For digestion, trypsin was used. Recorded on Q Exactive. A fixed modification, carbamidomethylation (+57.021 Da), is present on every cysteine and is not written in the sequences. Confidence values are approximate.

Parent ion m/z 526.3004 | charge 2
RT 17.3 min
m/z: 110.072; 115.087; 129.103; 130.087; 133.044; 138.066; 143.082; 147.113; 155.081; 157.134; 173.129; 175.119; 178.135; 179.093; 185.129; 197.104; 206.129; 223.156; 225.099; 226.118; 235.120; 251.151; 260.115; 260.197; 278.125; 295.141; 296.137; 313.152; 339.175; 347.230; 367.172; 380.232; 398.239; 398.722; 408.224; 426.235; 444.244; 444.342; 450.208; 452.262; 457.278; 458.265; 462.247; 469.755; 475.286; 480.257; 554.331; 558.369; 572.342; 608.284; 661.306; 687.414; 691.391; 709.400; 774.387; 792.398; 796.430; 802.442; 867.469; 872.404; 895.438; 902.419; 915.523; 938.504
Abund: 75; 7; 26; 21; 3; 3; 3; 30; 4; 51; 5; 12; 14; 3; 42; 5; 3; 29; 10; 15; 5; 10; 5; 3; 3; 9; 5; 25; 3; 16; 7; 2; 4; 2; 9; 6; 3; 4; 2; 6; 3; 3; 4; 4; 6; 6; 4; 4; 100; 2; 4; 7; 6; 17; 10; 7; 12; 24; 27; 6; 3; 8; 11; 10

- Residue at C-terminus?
  K = lysine.

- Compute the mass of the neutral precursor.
  Result 1050.586 Da; calc: (m/z − 1.00728) × 2.

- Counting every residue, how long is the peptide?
  Its length is 10 residues.

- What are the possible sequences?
  - LAASHPQSIK, 0.99

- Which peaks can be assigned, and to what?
  147.113 y1
260.197 y2
347.230 y3
475.286 y4
572.342 y5
709.400 y6
796.430 y7
398.722 y7²⁺
867.469 y8
938.504 y9
469.755 y9²⁺
185.129 b2
480.257 b5
792.398 b8
129.103 y1-H2O
130.087 y1-NH3
457.278 y4-H2O
458.265 y4-NH3
554.331 y5-H2O
691.391 y6-H2O
462.247 b5-H2O
774.387 b8-H2O
444.244 b9-H2O²⁺
157.134 a2
452.262 a5
115.087 internal AA-CO
143.082 internal AA
197.104 internal SH-CO
225.099 internal SH
226.118 internal PQ
235.120 internal HP
278.125 internal ASH-H2O
295.141 internal PQS-H2O
296.137 internal ASH
313.152 internal PQS
367.172 internal AASH
426.235 internal PQSI
450.208 internal SHPQ
110.072 imm(H)